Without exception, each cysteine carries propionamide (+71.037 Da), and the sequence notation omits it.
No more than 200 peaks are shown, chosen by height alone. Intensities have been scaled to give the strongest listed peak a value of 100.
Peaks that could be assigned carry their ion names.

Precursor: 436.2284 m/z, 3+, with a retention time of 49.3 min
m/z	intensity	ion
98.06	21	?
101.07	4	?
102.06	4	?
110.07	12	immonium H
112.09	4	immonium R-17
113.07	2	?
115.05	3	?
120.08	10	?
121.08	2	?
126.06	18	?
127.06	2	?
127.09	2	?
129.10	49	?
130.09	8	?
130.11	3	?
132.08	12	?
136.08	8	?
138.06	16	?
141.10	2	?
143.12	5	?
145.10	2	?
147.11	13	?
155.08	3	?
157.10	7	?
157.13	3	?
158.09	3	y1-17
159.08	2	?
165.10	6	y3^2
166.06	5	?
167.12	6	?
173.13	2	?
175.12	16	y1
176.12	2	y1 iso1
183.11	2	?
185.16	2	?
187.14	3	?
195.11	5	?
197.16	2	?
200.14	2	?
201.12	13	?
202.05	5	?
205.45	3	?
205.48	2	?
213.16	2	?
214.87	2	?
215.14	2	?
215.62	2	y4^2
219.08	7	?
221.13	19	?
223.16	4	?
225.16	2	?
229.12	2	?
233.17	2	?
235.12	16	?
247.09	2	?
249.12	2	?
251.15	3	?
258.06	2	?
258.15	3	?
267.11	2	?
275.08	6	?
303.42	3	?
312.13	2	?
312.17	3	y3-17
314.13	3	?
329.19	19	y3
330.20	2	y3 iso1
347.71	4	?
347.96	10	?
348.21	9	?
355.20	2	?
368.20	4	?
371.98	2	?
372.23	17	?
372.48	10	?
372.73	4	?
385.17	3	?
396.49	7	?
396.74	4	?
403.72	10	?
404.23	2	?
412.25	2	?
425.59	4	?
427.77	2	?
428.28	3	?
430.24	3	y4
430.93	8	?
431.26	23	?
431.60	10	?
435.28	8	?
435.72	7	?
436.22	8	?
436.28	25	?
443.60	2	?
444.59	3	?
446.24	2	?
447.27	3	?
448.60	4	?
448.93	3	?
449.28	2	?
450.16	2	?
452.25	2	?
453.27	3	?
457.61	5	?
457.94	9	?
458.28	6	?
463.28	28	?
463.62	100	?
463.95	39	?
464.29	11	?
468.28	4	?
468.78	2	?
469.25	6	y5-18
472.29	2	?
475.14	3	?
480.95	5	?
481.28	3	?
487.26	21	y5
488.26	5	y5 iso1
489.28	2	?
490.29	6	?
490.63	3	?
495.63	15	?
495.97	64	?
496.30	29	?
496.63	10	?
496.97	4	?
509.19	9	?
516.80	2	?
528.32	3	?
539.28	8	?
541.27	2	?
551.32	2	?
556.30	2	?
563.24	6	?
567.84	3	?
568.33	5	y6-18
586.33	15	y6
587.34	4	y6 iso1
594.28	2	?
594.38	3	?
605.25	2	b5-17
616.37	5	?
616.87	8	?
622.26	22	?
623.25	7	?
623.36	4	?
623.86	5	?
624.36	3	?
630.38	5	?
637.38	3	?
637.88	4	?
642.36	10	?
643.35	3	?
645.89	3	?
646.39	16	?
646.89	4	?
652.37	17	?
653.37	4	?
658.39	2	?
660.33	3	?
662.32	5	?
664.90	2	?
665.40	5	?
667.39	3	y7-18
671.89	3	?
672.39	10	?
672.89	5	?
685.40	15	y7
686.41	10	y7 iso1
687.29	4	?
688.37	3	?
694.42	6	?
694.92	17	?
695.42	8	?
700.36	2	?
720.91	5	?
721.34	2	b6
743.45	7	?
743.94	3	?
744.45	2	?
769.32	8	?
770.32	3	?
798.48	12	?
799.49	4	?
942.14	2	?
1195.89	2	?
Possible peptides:
#1 NCPHVVVGTPGR	high, 90%
Modifications: only the fixed ones | Molecular formula: C55H91N19O16S | Precursor mass error: +1.7 ppm | Matched intensity: 12% | Bonds covered: 6 of 11 | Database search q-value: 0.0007 | Source protein: ATP-dependent RNA helicase DDX39A (DDX39A, O00148) | Taxon: Homo sapiens | Precursor neutral mass: 1305.663 Da | Residues whose order the peaks leave open: N1-V5, P10-G11

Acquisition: The sample was obtained from Homo sapiens. Proteins were cut into peptides with trypsin. Note that the data were acquired on Q Exactive HF with HCD fragmentation.